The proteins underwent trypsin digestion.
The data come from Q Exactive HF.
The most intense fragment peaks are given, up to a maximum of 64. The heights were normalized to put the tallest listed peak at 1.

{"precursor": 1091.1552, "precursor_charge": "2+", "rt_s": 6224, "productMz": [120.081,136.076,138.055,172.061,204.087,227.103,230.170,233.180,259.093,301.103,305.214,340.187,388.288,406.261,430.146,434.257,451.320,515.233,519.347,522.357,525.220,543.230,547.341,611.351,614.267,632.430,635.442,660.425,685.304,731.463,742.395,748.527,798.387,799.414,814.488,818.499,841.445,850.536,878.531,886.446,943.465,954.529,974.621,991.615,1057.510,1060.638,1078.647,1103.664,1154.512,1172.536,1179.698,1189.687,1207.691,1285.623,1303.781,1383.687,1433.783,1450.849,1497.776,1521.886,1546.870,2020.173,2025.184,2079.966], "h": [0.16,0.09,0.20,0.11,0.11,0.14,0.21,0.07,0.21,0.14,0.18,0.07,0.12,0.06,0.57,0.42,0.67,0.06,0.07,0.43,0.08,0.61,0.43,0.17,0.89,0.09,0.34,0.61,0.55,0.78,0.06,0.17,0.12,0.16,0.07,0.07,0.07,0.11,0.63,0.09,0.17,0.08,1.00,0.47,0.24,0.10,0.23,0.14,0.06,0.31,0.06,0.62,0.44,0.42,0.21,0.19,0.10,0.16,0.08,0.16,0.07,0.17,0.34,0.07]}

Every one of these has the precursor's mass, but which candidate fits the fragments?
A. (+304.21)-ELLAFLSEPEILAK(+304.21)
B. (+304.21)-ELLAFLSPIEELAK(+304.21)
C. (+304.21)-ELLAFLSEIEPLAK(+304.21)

The answer is (+304.21)-ELLAFLSEPEILAK(+304.21), option A. b and y ions matched: 19 for A, 15 for B and 17 for C.

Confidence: confident, 99%
Peak assignments: 974.621 is y6, 731.463 is b4, 451.320 is y1, 878.531 is b5, 1189.687 is b8-18, 660.425 is b3, 991.615 is b6, 1207.691 is b8, 547.341 is b2, 522.357 is y2, 434.257 is b1, 635.442 is y3, 1078.647 is b7, 1303.781 is y9, 305.214 is cleaved tag, 748.527 is y4, 1450.849 is y10, 1521.886 is y11, 120.081 is Imm-F, 227.103 is internal-EP, 1103.664 is y7, 850.536 is a5, 1433.783 is b10, 1060.638 is b7-18, 632.430 is a3, 1546.870 is b11, 519.347 is a2, 340.187 is internal-PEI, 406.261 is a1, 1179.698 is a8